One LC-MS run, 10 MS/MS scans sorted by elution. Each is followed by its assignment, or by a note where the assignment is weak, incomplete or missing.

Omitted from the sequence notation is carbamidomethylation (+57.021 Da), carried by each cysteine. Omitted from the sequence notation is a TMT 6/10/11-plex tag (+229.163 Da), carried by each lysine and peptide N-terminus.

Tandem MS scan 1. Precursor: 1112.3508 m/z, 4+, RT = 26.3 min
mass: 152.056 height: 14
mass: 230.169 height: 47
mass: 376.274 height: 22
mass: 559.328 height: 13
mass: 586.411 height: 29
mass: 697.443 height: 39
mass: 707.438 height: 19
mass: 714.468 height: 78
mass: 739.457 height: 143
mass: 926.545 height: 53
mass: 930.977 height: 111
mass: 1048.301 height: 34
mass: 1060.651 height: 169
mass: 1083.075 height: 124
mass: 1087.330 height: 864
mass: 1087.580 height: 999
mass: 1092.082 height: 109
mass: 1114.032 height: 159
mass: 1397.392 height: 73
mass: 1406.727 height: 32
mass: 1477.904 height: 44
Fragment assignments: 376.274 [y1 +K], 586.411 [y3 +PL], 714.468 [y4 +Q], 926.545 [y6 +PD], 1477.904 [y9 +PPK], 739.457 [y9++], 1060.651 [y13++], 707.438 [y13+++], 559.328 [b3 +SLE], 930.977 [b12++], 697.443 [y4-NH3], 1114.032 [b15-H3PO4++], 230.169 [whole tag]
Leading candidate: SLENETLNKEEDCHS[+79.9663]PTSKPPKPDQPLK via the M+2 peak (85%) or something unlisted (15%)
Formula: C176[13C]20H321N43[15N]5O63PS | Monoisotopic mass: 4443.3371 Da | Cleavages seen: 8 of 27

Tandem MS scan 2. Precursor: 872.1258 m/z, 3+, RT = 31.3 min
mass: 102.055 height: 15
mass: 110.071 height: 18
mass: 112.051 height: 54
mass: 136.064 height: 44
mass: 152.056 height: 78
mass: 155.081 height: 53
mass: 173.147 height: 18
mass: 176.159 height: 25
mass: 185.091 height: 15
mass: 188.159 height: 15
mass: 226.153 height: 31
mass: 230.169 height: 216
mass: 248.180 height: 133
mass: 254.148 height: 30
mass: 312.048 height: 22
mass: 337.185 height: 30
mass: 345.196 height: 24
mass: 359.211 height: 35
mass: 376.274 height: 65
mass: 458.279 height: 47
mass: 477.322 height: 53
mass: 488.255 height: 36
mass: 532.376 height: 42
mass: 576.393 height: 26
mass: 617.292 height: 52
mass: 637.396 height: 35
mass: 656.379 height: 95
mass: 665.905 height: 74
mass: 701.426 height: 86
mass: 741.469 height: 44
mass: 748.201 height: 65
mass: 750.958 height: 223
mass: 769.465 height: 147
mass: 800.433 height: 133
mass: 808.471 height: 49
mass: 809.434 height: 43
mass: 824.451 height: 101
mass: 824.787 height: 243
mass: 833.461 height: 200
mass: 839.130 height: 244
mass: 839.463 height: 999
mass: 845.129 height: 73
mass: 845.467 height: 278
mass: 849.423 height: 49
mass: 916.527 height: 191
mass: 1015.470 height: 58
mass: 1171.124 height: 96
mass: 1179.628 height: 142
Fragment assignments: 376.274 [y1 +K], 477.322 [y2 +T], 576.393 [y3 +V], 916.527 [y6 +PNE], 637.396 [y7++ +K], 665.905 [y8++ +G], 701.426 [y9++ +A], 750.958 [y10++ +V], 808.471 [y11++ +D], 359.211 [b1 +E], 488.255 [b2 +E], 617.292 [b3 +E], 849.423 [b11++], 1015.470 [b7-H3PO4], 800.433 [b11-H3PO4++], 839.130 [precursor-H3PO4+++], 102.055 [E immonium], 230.169 [whole tag], 839.463 [precursor-H3PO4+++ isotope]
Leading candidate: EEETS[+79.9663]IDVAGKPNEVTK via the M+1 peak (60%) or EEET[+79.9663]SIDVAGKPNEVTK via the M+1 peak (40%)

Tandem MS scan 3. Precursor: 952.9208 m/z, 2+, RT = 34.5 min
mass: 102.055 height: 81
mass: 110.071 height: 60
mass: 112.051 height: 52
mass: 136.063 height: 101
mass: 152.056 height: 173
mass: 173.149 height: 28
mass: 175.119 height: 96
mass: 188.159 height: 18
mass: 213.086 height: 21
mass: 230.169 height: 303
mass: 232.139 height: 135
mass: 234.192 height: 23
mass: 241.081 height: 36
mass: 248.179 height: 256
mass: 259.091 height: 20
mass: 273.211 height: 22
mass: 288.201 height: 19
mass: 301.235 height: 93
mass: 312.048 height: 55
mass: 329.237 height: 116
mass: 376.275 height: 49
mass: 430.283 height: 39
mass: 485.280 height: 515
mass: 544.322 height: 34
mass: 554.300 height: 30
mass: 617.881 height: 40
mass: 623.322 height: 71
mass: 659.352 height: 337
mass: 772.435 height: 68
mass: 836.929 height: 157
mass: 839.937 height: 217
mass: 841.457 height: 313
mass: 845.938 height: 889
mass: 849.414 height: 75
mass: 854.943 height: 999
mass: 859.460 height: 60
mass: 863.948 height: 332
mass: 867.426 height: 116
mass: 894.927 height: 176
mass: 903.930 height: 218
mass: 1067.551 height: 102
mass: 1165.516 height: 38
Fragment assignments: 175.119 [y1 +R], 232.139 [y2 +G], 485.280 [y5 +PGV], 329.237 [b1 +V], 430.283 [b2 +T], 544.322 [b3 +N], 659.352 [b4 +D], 772.435 [b5 +I], 1165.516 [b8 +S[+79.9663]PE], 554.300 [y6-H3PO4], 867.426 [y9-H3PO4], 841.457 [b6-H3PO4], 1067.551 [b8-H3PO4], 102.055 [E immonium], 230.169 [whole tag]
Leading candidate: VTNDIS[+79.9663]PESS[+79.9663]PGVGR via the M+1 peak (95%)
Formula: C70[13C]4H125N20[15N]O33P2 | Monoisotopic mass: 1902.8328 Da | Cleavages seen: 9 of 14

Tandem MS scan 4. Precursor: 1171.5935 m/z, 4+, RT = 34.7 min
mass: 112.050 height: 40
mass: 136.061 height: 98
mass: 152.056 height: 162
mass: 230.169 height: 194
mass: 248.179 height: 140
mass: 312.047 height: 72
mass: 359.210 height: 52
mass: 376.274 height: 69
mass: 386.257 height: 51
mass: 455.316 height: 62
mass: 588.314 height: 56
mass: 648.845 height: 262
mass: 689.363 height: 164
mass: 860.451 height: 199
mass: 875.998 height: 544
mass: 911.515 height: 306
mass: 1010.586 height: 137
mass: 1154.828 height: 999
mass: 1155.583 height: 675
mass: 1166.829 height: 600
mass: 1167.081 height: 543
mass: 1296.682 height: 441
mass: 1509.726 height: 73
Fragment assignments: 376.274 [y1 +K], 860.451 [y5], 1296.682 [y9], 648.845 [y9++], 875.998 [y11++ +PK], 911.515 [y12++ +A], 1010.586 [y14++ +VV], 359.210 [b1 +E], 588.314 [b3 +TQ], 689.363 [b4 +T], 1166.829 [precursor-NH3++++], 455.316 [internal-PK], 230.169 [whole tag], 1167.081 [precursor-NH3++++ isotope]
Leading candidate: ETQTPVM[+15.9949]AQPKEDEEEDDDVVAPKPPIEPEEEK via the M+2 peak (70%) or ETQTPVM[+15.9949]AQ[+0.9840]PKEDEEEDDDVVAPKPPIEPEEEK via the M+1 peak (20%)

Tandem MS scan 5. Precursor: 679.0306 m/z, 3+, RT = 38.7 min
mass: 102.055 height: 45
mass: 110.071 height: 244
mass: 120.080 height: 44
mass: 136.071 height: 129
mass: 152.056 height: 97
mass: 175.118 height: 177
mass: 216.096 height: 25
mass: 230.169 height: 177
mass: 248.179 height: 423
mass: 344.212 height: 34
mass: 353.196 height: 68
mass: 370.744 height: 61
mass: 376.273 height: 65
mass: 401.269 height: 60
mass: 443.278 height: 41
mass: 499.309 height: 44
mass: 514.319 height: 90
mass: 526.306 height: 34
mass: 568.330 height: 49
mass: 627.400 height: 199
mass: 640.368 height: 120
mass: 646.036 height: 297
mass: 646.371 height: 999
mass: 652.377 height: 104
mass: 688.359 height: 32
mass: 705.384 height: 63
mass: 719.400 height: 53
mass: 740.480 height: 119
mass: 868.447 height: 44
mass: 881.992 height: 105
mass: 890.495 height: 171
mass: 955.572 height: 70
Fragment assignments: 175.118 [y1 +R], 499.309 [y4 +PAR], 344.212 [b1 +N], 443.278 [b2 +V], 514.319 [b3 +A], 627.400 [b4 +L], 740.480 [b5 +L], 955.572 [b7 +SQ], 568.330 [y5-H3PO4], 705.384 [y6-H3PO4], 353.196 [y6-H3PO4++], 868.447 [y7-H3PO4], 719.400 [b11-H3PO4++], 646.036 [precursor-H3PO4+++], 110.071 [H immonium], 230.169 [whole tag], 646.371 [precursor-H3PO4+++ isotope]
Leading candidate: NVALLSQLYHS[+79.9663]PARR via the M+1 peak (95%)
Formula: C84[13C]4H146N26[15N]O26P | Monoisotopic mass: 2033.0774 Da | Cleavages seen: 8 of 14

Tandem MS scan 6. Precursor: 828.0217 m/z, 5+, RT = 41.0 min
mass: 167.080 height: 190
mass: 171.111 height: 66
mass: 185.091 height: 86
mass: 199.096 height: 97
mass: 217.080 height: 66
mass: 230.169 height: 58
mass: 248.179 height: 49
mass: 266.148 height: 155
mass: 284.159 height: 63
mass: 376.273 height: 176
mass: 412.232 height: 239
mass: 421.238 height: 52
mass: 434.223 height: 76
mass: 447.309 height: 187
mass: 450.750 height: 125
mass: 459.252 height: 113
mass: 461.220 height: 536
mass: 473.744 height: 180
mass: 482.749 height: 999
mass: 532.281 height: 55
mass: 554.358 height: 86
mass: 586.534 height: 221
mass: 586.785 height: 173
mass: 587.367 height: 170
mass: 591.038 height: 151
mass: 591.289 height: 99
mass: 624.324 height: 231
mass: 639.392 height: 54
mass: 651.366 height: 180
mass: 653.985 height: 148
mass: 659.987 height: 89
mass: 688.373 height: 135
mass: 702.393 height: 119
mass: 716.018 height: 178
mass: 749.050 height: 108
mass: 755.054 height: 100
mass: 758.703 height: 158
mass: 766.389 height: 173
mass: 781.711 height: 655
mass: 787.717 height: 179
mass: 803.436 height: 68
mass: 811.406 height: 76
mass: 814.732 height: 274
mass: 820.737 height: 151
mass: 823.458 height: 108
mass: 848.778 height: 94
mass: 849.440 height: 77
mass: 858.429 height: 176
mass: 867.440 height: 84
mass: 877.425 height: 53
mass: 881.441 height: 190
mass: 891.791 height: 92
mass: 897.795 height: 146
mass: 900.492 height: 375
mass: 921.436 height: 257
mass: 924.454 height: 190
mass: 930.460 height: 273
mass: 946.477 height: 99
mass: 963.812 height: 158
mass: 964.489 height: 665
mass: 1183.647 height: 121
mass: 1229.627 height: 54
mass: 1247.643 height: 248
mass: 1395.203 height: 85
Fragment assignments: 376.273 [y1 +K], 447.309 [y2 +A], 651.366 [y4 +GM[+15.9949]], 766.389 [y5 +N[+0.9840]], 867.440 [y6 +T], 434.223 [y6++], 964.489 [y7 +P], 482.749 [y7++], 532.281 [y8++ +V], 1247.643 [y10 +PS], 624.324 [y10++], 921.436 [b6], 461.220 [b6++], 688.373 [b8++ +PK], 459.252 [b8+++], 659.987 [b14+++], 716.018 [b16+++ +PA], 758.703 [b17+++ +Q], 787.717 [b18+++ +S], 820.737 [b19+++ +V], 858.429 [b20+++ +L], 930.460 [b22+++ +SE], 587.367 [y4-CH4SO], 702.393 [y5-CH4SO], 803.436 [y6-CH4SO], 900.492 [y7-CH4SO], 946.477 [y7-H2O], 450.750 [y7-CH4SO++], 473.744 [y7-H2O++], 1183.647 [y10-CH4SO], 1229.627 [y10-H2O], 554.358 [b3-H3PO4], 823.458 [b6-H3PO4], 412.232 [b6-H3PO4++], 639.392 [b8-H3PO4++], 167.080 [internal-SP-H2O], 185.091 [internal-SP], 217.080 [internal-SE], 266.148 [internal-VPS-H2O], 284.159 [internal-VPS], 230.169 [whole tag]
Leading candidate: RVS[+79.9663]GPDPKPGSNCSPAQSVLSEVPSVPTN[+0.9840]GM[+15.9949]AK via the M+1 peak (90%)
Formula: C164[13C]12H292N44[15N]3O60PS2 | Monoisotopic mass: 4134.0735 Da | Cleavages seen: 17 of 32

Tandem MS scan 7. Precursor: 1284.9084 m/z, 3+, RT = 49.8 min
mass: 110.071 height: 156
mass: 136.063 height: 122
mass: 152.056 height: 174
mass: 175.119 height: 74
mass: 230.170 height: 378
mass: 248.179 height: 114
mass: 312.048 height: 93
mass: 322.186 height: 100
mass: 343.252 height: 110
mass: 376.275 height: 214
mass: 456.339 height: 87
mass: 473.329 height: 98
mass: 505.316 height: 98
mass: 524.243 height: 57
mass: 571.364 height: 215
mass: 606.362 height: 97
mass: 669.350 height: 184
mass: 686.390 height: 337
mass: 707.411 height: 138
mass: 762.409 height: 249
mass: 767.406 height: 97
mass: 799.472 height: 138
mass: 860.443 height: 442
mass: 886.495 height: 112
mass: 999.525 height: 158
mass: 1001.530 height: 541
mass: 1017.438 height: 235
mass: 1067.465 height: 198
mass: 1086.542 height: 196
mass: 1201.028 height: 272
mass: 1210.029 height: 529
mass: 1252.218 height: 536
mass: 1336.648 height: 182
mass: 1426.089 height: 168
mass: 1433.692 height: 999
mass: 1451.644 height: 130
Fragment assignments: 376.275 [y1 +K], 505.316 [y2 +E], 606.362 [y3 +T], 707.411 [y4 +T], 999.525 [y6 +YE], 1086.542 [y7 +S], 1433.692 [y10 +PSY], 343.252 [b1 +L], 456.339 [b2 +L], 571.364 [b3 +D], 686.390 [b4 +D], 799.472 [b5 +I], 886.495 [b6 +S], 1001.530 [b7 +N[+0.9840]], 1336.648 [b10 +GYD], 1017.438 [b17++], 110.071 [H immonium], 230.170 [whole tag]
Leading candidate: LLDDISN[+0.9840]GYDDSEDGGHTLGDPSYSYETTEK (95%)
Formula: C159[13C]8H248N36[15N]2O66 | Monoisotopic mass: 3851.7427 Da | Cleavages seen: 16 of 30

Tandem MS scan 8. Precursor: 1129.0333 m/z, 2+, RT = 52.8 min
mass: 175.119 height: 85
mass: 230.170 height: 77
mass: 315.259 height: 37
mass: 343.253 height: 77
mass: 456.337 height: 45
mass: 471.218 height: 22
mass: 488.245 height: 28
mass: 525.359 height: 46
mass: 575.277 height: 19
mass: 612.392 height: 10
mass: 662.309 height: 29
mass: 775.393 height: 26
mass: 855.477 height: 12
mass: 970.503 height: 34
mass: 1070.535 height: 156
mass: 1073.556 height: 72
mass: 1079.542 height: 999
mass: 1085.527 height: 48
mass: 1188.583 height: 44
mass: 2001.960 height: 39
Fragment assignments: 175.119 [y1 +R], 488.245 [y4 +PTD], 575.277 [y5 +S], 662.309 [y6 +S], 775.393 [y7 +L], 1073.556 [y10 +ANI], 1188.583 [y11 +D], 343.253 [b1 +L], 456.337 [b2 +L], 471.218 [y4-NH3], 525.359 [b3-H3PO4], 612.392 [b4-H3PO4], 855.477 [b6-H3PO4], 970.503 [b7-H3PO4], 1085.527 [b8-H3PO4], 315.259 [a1], 1079.542 [precursor-H3PO4++], 230.170 [whole tag]
Leading candidate: LLS[+79.9663]SNEDDANILSSPTDR via the M+1 peak (90%) or LLSS[+79.9663]NEDDANILSSPTDR via the M+1 peak (10%)
Formula: C87[13C]4H152N24[15N]O39P | Monoisotopic mass: 2255.0521 Da | Cleavages seen: 9 of 17

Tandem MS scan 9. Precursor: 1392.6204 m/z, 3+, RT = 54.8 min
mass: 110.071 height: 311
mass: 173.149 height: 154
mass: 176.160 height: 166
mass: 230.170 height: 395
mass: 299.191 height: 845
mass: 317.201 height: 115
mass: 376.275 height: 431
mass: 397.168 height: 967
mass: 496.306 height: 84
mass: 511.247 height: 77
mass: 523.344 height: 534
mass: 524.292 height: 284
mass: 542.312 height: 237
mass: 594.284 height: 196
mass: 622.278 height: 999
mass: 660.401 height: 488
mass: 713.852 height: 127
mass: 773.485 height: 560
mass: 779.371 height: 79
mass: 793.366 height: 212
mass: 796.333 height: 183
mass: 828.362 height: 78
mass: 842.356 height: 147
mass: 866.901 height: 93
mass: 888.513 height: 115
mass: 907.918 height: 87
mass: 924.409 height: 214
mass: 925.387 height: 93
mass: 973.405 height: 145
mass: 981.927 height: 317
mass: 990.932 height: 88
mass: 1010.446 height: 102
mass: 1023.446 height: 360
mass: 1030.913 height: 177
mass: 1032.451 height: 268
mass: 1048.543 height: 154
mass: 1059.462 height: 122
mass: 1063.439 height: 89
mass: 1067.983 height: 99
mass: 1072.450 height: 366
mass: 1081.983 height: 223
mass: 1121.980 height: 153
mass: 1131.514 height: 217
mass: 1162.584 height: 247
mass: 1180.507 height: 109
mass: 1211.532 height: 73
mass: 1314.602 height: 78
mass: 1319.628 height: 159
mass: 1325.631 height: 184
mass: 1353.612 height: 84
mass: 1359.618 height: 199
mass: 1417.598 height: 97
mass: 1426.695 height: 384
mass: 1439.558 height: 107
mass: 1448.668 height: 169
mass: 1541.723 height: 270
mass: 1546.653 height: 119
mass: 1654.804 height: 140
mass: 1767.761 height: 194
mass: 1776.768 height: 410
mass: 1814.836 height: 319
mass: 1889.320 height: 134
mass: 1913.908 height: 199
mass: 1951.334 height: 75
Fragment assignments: 376.275 [y1 +K], 523.344 [y2 +F], 660.401 [y3 +H], 773.485 [y4 +L], 888.513 [y5 +D], 1048.543 [y6 +C], 1162.584 [y7 +N], 1426.695 [y9 +TY], 713.852 [y9++], 1541.723 [y10 +D], 1654.804 [y11 +L], 1814.836 [y12 +C], 907.918 [y12++], 1913.908 [y13 +V], 1314.602 [y19++], 397.168 [b1 +S[+79.9663]], 622.278 [b3 +PQ], 1417.598 [b10], 1546.653 [b11 +E], 842.356 [b12++ +H], 973.405 [b14++ +FD], 1030.913 [b15++ +D], 1180.507 [b18++ +TVV], 1319.628 [b10-H3PO4], 1448.668 [b11-H3PO4], 793.366 [b12-H3PO4++], 866.901 [b13-H3PO4++], 924.409 [b14-H3PO4++], 981.927 [b15-H3PO4++], 1032.451 [b16-H3PO4++], 1081.983 [b17-H3PO4++], 1121.980 [b17-H2O++], 1131.514 [b18-H3PO4++], 1211.532 [b19-H3PO4++], 594.284 [a3], 110.071 [H immonium], 230.170 [whole tag]
Leading candidate: S[+79.9663]PQPPVEEEDEHFDDTVVCLDTYNCDLHFK via the M+2 peak (99%)
Formula: C173[13C]8H268N41[15N]2O64PS2 | Monoisotopic mass: 4172.8426 Da | Cleavages seen: 19 of 29

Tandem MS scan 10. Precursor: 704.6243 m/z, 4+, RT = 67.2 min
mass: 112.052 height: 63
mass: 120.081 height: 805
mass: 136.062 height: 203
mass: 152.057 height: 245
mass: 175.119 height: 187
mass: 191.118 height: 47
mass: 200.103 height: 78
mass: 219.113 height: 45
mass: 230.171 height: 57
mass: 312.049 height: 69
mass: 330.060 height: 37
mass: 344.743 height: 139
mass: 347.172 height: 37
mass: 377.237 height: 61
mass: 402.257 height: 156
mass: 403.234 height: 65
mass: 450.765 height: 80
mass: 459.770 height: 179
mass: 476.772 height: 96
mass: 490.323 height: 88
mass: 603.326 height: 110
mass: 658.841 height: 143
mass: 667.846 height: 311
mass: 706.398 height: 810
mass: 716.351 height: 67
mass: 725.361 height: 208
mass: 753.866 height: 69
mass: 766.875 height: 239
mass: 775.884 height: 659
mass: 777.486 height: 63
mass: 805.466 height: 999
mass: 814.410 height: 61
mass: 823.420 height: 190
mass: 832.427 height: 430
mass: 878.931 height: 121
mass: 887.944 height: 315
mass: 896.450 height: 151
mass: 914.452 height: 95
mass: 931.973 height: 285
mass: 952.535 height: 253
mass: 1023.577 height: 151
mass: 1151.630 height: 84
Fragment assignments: 175.119 [y1 +R], 344.743 [y3++ +KR], 402.257 [y4++ +D], 459.770 [y5++ +D], 603.326 [y8++ +ATD], 667.846 [y9++ +E], 725.361 [y10++ +D], 775.884 [y11++ +T], 832.427 [y12++ +L], 896.450 [y13++ +Q], 931.973 [y14++ +A], 377.237 [b1 +F], 490.323 [b2 +L], 706.398 [b4 +SE], 805.466 [b5 +V], 952.535 [b6 +F], 1023.577 [b7 +A], 1151.630 [b8 +Q], 450.765 [y5-H2O++], 658.841 [y9-H2O++], 716.351 [y10-H2O++], 766.875 [y11-H2O++], 823.420 [y12-H2O++], 887.944 [y13-NH3++], 191.118 [internal-FA-CO], 200.103 [internal-AQ], 219.113 [internal-FA], 347.172 [internal-FAQ], 120.081 [F immonium], 230.171 [whole tag]
Leading candidate: FLSEVFAQLTDEATDDDKRR via the M+1 peak (99%)
Formula: C117[13C]8H198N30[15N]2O41 | Monoisotopic mass: 2813.4601 Da | Cleavages seen: 15 of 19

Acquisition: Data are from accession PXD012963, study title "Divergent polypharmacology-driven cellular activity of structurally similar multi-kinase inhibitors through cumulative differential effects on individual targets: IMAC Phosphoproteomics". Sample from Homo sapiens. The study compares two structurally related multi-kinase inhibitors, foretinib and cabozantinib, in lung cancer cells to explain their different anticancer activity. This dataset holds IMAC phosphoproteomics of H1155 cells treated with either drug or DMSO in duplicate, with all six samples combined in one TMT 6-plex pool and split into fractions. Peptides were generated by digestion with trypsin. Analysis was carried out on Q Exactive.